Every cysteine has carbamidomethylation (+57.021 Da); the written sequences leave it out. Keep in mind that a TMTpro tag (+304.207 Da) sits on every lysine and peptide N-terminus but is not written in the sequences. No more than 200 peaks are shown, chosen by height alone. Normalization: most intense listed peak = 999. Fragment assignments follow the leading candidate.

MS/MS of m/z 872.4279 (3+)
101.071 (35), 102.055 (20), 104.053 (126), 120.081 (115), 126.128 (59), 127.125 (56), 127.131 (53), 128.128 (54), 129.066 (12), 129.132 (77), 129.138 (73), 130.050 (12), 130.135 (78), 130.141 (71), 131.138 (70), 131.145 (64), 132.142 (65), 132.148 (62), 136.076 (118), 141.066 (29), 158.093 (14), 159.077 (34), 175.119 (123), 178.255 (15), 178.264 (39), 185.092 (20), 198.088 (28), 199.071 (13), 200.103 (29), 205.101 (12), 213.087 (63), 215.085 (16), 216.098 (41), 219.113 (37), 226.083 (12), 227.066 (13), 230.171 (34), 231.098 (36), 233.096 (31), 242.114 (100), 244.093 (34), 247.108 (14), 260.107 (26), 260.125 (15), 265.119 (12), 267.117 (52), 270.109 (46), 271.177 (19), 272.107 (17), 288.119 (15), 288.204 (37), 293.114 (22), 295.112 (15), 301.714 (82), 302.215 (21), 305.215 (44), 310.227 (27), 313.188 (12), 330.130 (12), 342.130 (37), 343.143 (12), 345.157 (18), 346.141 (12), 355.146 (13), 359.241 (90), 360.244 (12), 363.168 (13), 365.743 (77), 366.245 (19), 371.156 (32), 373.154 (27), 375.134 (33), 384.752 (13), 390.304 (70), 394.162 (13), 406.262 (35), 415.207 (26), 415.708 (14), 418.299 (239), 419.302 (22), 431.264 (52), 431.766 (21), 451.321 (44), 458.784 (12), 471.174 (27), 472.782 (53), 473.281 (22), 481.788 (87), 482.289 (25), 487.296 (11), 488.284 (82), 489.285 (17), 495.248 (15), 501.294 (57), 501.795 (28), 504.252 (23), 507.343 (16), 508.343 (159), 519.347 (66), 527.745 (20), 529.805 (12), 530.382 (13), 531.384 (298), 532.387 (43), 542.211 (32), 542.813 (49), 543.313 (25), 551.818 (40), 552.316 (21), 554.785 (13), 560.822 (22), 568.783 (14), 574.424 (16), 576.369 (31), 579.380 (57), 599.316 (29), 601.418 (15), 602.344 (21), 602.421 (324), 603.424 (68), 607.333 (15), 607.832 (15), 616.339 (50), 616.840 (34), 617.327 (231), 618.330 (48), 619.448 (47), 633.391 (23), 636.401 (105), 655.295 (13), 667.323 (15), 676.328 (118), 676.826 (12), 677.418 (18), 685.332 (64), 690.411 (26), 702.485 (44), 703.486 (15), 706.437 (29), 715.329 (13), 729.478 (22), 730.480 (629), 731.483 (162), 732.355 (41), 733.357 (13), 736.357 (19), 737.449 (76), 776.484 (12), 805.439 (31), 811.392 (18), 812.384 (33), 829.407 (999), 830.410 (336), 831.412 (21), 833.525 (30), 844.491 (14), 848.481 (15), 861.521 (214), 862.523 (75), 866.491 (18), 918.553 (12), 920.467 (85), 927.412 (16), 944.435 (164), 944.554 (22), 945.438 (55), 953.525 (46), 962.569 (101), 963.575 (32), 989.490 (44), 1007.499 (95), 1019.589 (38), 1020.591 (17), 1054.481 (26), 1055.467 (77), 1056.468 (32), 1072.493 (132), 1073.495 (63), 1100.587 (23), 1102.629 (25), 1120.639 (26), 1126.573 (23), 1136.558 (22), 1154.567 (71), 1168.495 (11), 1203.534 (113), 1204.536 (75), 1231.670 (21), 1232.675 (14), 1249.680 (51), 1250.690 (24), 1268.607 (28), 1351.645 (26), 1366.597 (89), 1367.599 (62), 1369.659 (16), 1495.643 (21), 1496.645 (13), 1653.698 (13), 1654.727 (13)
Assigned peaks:
101.071,Imm-Q
102.055,Imm-E
104.053,Imm-M
126.128,reporter
127.125,reporter
127.131,reporter
128.128,reporter
129.132,reporter
129.138,reporter
130.135,reporter
130.141,reporter
131.138,reporter
131.145,reporter
132.142,reporter
132.148,reporter
136.076,Imm-Y
141.066,int. TG-H2O
158.093,y1-NH3
159.077,int. TG
175.119,y1
185.092,int. DP-CO
200.103,int. AQ
205.101,int. MT-CO
213.087,int. DP
215.085,int. MT-H2O
216.098,int. QD-CO
231.098,int. TE
233.096,int. MT
242.114,int. TGT-H2O
244.093,int. QD
260.107,int. QM
260.125,int. TGT
265.119,int. EY-CO
267.117,int. YM-CO
270.109,int. GTE-H2O
271.177,y2-NH3
288.119,int. GTE
288.204,y2
293.114,int. EY
295.112,int. YM
305.215,tag ion
313.188,int. LAQ
330.130,int. EEA
342.130,int. PDE
359.241,y3
360.244,y3 iso1
375.134,int. MQD
390.304,a1
394.162,int. TEY
415.207,y7++
415.708,y7++ iso1
418.299,b1
419.302,b1 iso1
471.174,int. PDEE
488.284,y4
489.285,y4 iso1
527.745,y9-H2O++
531.384,b2
532.387,b2 iso1
542.211,int. PDEEA
574.424,a3
599.316,y5-H2O
602.421,b3
603.424,b3 iso1
617.327,y5
618.330,y5 iso1
655.295,int. PDEEAL
702.485,a4
703.486,a4 iso1
715.329,y6-NH3
730.480,b4
731.483,b4 iso1
732.355,y6
733.357,y6 iso1
811.392,y7-H2O
812.384,y7-NH3
829.407,y7
830.410,y7 iso1
831.412,y7 iso2
833.525,a5
844.491,b5-NH3
861.521,b5
862.523,b5 iso1
927.412,y8-NH3
944.435,y8
944.554,b6-H2O
945.438,y8 iso1
962.569,b6
963.575,b6 iso1
1019.589,b7
1020.591,b7 iso1
1054.481,y9-H2O
1055.467,y9-NH3
1056.468,y9-NH3 iso1
1072.493,y9
1073.495,y9 iso1
1102.629,b8-H2O
1120.639,b8
1203.534,y10
1204.536,y10 iso1
1231.670,b9-H2O
1232.675,b9-H2O iso1
1249.680,b9
1250.690,b9 iso1
1366.597,y11
1367.599,y11 iso1
1495.643,y12
1496.645,y12 iso1
1653.698,y14
Best candidate: ILAQMTGTEYMQDPDEEALR - 99%
Modified residues: only the fixed ones | Chemical formula: C105[13C]7H180N26[15N]2O39S2 | Mass error: +1.5 ppm | Explained intensity: 72% | Bonds covered: 19 of 19 | Source protein: LIM domain-binding protein 3 (Ldb3, Q9JKS4) | Protein's organism: Mus musculus | Observed mass: 2614.262 Da | Residues the ladder does not order: none

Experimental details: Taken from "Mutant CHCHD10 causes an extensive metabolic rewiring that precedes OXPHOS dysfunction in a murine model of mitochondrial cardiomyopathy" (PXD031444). Biological source: Mus musculus. The sample: material: heart. Protease for the digest: trypsin. Measured on Orbitrap Fusion Lumos (HCD).